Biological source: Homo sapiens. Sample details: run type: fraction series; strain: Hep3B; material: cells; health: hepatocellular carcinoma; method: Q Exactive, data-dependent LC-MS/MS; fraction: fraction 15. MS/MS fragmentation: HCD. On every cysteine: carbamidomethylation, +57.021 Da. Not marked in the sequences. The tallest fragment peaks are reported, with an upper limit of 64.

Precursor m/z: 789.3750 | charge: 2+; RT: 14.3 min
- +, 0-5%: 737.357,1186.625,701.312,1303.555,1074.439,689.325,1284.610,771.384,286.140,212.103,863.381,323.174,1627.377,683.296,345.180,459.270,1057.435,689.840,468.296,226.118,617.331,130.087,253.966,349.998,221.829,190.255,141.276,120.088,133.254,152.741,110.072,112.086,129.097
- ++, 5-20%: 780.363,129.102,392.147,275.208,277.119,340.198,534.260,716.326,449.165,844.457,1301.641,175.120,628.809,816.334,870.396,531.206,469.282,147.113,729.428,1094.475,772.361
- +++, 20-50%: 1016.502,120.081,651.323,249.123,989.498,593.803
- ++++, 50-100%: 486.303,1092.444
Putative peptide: FEDGLGDDKDPNKK
Confidence in the match: 0.99
Mods: none; Formula: C67H104N18O26; Explained intensity: 76%; Bond coverage: 9 of 13; From protein: Spermatid perinuclear RNA-binding protein (STRBP, Q96SI9)
Explained peaks: 147.113 (y(1)) | 275.208 (y(2)) | 486.303 (y(4)) | 729.428 (y(6)) | 844.457 (y(7)) | 1016.502 (y(9)) | 1186.625 (y(11)) | 593.803 (y(11) 2+) | 1301.641 (y(12)) | 651.323 (y(12) 2+) | 277.119 (b(2)) | 392.147 (b(3)) | 449.165 (b(4)) | 1092.444 (b(10)) | 1303.555 (b(12)) | 716.326 (b(13) 2+) | 129.102 (y(1)-H2O) | 130.087 (y(1)-NH3) | 468.296 (y(4)-H2O) | 469.282 (y(4)-NH3) | 1284.610 (y(12)-NH3) | 1074.439 (b(10)-H2O) | 249.123 (a(2)) | 780.363 (prec-H2O 2+) | 212.103 (PN internal) | 286.140 (DGL internal) | 340.198 (PNK internal) | 120.081 (imm F)